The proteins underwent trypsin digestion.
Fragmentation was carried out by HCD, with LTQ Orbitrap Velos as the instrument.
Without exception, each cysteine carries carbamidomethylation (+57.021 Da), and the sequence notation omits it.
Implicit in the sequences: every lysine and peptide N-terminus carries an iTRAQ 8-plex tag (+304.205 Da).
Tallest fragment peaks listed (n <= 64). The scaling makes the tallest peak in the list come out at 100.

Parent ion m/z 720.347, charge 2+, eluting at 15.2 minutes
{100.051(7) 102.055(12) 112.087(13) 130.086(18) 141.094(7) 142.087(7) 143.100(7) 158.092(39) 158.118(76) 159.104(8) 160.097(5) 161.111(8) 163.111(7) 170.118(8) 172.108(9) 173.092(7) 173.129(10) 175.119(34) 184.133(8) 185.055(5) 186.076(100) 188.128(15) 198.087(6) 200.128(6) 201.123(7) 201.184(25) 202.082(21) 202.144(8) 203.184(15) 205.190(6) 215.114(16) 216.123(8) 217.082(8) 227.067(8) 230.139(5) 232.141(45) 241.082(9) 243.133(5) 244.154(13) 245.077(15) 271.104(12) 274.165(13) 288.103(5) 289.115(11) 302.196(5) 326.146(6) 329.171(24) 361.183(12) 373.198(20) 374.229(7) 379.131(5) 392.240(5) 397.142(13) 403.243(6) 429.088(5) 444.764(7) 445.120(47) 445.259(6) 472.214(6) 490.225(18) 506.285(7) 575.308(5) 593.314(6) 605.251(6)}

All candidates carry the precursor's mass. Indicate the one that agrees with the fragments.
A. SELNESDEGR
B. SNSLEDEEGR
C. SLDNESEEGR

B
Matched b and y ions stand at 4 for A, 8 for B and 5 for C.

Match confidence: high, 99%
Assignments:
- 102.055: imm(E)
- 112.087: imm(R-NH3)
- 158.092: y1-NH3
- 175.119: y1
- 215.114: y2-NH3
- 232.141: y2
- 361.183: y3
- 392.240: b1
- 472.214: y4-H2O
- 490.225: y4
- 506.285: b2
- 575.308: b3-H2O
- 593.314: b3
- 605.251: y5